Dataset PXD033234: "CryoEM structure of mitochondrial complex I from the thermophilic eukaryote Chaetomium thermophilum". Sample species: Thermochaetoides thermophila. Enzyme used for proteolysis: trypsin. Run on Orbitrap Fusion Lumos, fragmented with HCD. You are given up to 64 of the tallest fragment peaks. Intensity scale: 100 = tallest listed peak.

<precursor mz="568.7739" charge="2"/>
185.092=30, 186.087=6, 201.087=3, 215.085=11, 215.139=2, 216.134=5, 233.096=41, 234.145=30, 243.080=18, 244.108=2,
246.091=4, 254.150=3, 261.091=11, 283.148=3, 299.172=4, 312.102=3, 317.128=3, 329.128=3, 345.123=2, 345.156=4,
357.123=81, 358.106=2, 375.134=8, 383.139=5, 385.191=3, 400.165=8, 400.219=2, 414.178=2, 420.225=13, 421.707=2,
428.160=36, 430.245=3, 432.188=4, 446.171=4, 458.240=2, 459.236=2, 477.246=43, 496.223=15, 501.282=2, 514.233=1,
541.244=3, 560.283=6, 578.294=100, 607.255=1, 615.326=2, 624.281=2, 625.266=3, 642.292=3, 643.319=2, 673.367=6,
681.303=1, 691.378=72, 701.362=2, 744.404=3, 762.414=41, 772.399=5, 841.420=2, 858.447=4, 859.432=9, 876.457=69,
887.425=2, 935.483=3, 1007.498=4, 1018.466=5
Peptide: EMNALTGWSK
Confidence in the match: 0.99
Close rivals: nothing close
Modified residues: none
Monoisotopic mass: 1135.5332 Da
Backbone bonds with an ion: 8 of 9
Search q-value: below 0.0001
Measured neutral mass: 1135.533 Da
Order not fixed by the main ion series: S9-K10
Ion assignments:
234.145 y2
420.225 y3
477.246 y4
578.294 y5
691.378 y6
762.414 y7
876.457 y8
1007.498 y9
261.091 b2
375.134 b3
446.171 b4
216.134 y2-H2O
459.236 y4-H2O
560.283 y5-H2O
673.367 y6-H2O
744.404 y7-H2O
858.447 y8-H2O
859.432 y8-NH3
243.080 b2-H2O
357.123 b3-H2O
358.106 b3-NH3
428.160 b4-H2O
541.244 b5-H2O
642.292 b6-H2O
233.096 a2
186.087 int. NA
215.139 int. LT
244.108 int. GW
246.091 int. MN
299.172 int. NAL
317.128 int. MNA
345.156 int. TGW
400.219 int. NALT
432.188 int. TGWS
458.240 int. LTGW